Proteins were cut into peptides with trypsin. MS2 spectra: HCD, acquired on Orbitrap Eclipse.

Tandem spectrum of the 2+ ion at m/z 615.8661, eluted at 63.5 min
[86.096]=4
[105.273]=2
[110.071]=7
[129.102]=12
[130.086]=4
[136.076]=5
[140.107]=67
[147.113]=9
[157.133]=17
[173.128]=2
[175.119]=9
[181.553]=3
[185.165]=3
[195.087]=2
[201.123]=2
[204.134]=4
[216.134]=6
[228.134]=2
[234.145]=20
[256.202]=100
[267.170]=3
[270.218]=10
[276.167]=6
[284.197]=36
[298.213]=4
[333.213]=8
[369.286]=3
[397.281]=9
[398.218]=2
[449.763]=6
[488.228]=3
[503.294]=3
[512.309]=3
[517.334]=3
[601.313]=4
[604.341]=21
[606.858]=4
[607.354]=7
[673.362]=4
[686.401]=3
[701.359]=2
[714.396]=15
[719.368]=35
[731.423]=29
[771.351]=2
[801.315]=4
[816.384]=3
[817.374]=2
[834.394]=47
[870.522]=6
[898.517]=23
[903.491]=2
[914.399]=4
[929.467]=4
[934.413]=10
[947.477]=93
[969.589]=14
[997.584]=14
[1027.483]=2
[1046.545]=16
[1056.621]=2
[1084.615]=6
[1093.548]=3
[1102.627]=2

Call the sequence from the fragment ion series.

The uncharged mass of the precursor at m/z 615.8661 (2+) is 1229.718 Da.

y series, C-terminal end first, starting from the mass of water plus a proton (19.018):
y1 147.113: +128.095 = K
y2 234.145: +87.032 = S
y3 333.213: +99.068 = V
y 517.334: +184.121 = a gap consistent with A + L/I
Remaining mass between the last y ion and MH+: 713.39 = a stretch that the mass alone does not identify

b series | from N-terminus | start H+ (1.007):
b 488.228: +487.221 = a stretch that the mass alone does not identify
b 601.313: +113.085 = L/I
b 714.396: +113.083 = L/I
b 898.517: +184.121 = a gap consistent with A + L/I
b 997.584: +99.067 = V
b 1084.615: +87.031 = S
From the final b ion to the whole peptide (MH+ minus water): 128.10 = K

Together the steps give {487.221}LL{184.121}VSK, with each open stretch written as its mass. L = Leu or Ile.

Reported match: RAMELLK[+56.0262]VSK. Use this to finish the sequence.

RAME accounts for the 487.221 gap (calc. 487.221).
K[+56.0262] accounts for the 184.121 gap (calc. 184.121).
Peptide mass: 1229.717 Da (calculated).

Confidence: highly likely
Fragment assignments: imm. L/I 86.096, y1-H2O+ 129.102, y1-NH3+ 130.086, y1+ 147.113, y2-H2O+ 216.134, y2+ 234.145, y3+ 333.213, b7++ 449.763, b4+ 488.228, y4+ 517.334, b5+ 601.313, p-H2O++ 606.858, p-NH3++ 607.354, a6+ 686.401, b6+ 714.396, a7+ 870.522, b7+ 898.517, a8+ 969.589, b8+ 997.584, y9-H2O+ 1056.621, b9+ 1084.615